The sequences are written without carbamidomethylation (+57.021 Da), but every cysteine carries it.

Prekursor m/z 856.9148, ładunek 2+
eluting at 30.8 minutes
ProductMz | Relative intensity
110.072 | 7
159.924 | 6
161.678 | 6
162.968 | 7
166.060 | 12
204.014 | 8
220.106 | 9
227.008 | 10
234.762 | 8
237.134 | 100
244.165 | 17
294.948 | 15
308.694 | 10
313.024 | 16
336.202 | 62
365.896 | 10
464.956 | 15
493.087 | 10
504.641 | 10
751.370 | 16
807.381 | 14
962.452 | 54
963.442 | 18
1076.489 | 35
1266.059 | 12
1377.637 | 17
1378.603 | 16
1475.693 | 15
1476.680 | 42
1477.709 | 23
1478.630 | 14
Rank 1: VHVN[Deamidated]SVNPNYTGGEPK
How sure: moderate
Other contenders: VHVNSVNPN[Deamidated]YTGGEPK (very low)
Protein's organism: Homo sapiens
Assignments for the leading candidate: 110.072 [imm H], 237.134 [b2], 244.165 [y2], 336.202 [b3], 751.370 [b7], 807.381 [y15++], 962.452 [b9], 1076.489 [y10], 1377.637 [y13], 1476.680 [y14]

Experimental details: The analysed material came from Homo sapiens. The digestion used trypsin. Tandem mass spectra were obtained by HCD.